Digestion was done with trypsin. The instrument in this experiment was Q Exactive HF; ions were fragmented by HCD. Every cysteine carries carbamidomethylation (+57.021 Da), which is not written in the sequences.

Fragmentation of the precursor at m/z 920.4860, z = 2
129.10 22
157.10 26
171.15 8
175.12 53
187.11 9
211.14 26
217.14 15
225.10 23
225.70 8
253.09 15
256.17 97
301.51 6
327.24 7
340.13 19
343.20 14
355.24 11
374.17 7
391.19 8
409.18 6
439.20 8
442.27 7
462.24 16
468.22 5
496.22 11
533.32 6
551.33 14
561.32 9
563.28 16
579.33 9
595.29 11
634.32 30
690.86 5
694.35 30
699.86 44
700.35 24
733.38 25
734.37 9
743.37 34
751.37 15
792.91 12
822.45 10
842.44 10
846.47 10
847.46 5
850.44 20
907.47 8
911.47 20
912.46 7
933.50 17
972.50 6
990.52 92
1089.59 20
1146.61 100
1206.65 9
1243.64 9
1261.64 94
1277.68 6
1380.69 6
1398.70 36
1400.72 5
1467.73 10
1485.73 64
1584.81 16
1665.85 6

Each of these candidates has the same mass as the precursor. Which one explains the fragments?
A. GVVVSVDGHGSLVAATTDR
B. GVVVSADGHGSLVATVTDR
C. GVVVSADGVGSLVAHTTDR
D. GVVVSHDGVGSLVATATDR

GVVVSHDGVGSLVATATDR (D). b and y ions matched to peaks: 24 for A, 14 for B, 15 for C and 31 for D.

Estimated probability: 99%
Peaks accounted for: y_1 (175.12) | y_3 (391.19) | y_4 (462.24) | y_5 (563.28) | y_6 (634.32) | y_7 (733.38) | y_8 (846.47) | y_9 (933.50) | y_10 (990.52) | y_11 (1089.59) | y_12 (1146.61) | y_13 (1261.64) | y_14 (1398.70) | y_14++ (699.86) | y_15 (1485.73) | y_15++ (743.37) | y_16 (1584.81) | y_16++ (792.91) | y_17++ (842.44) | b_2 (157.10) | b_3 (256.17) | b_4 (355.24) | b_5 (442.27) | b_6 (579.33) | b_7 (694.35) | b_8 (751.37) | b_9 (850.44) | b_10 (907.47) | b_13 (1206.65) | b_14 (1277.68) | b_18 (1665.85) | y_3-NH3 (374.17) | y_10-H2O (972.50) | y_13-H2O (1243.64) | y_14-H2O (1380.69) | y_15-H2O (1467.73) | y_15-H2O++ (734.37) | b_6-H2O (561.32) | a_2 (129.10) | a_4 (327.24) | a_6 (551.33) | a_9 (822.45) | parent-H2O++ (911.47) | internal-VS (187.11) | internal-SH (225.10) | internal-HD (253.09) | internal-SHD (340.13) | internal-VATA (343.20) | internal-HDGV (409.18) | internal-VSHD (439.20)